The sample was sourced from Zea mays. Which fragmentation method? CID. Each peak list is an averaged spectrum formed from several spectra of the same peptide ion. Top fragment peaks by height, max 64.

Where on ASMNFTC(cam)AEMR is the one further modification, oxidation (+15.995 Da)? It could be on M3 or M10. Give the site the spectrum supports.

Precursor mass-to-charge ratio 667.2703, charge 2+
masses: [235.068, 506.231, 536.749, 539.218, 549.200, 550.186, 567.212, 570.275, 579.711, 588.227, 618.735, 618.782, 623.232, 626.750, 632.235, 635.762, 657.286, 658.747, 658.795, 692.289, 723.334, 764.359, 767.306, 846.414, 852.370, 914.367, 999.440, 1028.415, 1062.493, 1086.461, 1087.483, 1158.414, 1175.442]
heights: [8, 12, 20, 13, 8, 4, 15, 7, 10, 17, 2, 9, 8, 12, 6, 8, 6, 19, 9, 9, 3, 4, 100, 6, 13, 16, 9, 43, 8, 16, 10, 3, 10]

The site is M3: ASM(ox)NFTC(cam)AEMR. y6 at 767.306, y7 at 914.367 and y8 at 1028.415 can be explained by M3 but not by M10.

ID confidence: near certain
Fragment ions: 767.306 y6 | 1028.415 y8 | 658.747 parent-NH3^2+ | 588.227 y9^2+ | 914.367 y7 | 567.212 b5 | 539.218 a5 | 506.231 y4 | 579.711 y9-NH3^2+ | 1175.442 y9 | 549.200 b5-H2O | 623.232 y10-NH3^2+ | 235.068 internal SM(ox) | 550.186 b5-NH3 | 1158.414 y9-NH3